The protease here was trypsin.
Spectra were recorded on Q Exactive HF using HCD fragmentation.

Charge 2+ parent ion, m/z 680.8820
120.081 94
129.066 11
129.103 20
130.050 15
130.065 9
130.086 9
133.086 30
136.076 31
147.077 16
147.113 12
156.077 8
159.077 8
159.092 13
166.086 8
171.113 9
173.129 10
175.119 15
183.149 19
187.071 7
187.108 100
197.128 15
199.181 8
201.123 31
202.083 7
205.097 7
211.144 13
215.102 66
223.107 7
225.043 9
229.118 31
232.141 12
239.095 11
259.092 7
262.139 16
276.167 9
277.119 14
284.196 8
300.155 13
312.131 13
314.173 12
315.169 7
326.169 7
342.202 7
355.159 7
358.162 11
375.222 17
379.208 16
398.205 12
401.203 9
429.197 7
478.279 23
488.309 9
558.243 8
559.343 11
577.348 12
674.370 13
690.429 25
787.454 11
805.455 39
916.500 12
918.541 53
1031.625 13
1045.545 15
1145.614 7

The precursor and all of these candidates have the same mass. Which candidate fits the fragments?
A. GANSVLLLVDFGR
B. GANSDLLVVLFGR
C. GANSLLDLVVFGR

Option C. Match counts for b and y ions: 5 for A, 7 for B and 10 for C.

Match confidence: 0.99
Identified fragments: 120.081 = immonium F; 129.066 = b2; 175.119 = y1; 232.141 = y2; 312.131 = b4-H2O; 315.169 = internal-NSL; 342.202 = internal-LLD; 379.208 = y3; 478.279 = y4; 577.348 = y5; 690.429 = y6; 805.455 = y7; 918.541 = y8; 1031.625 = y9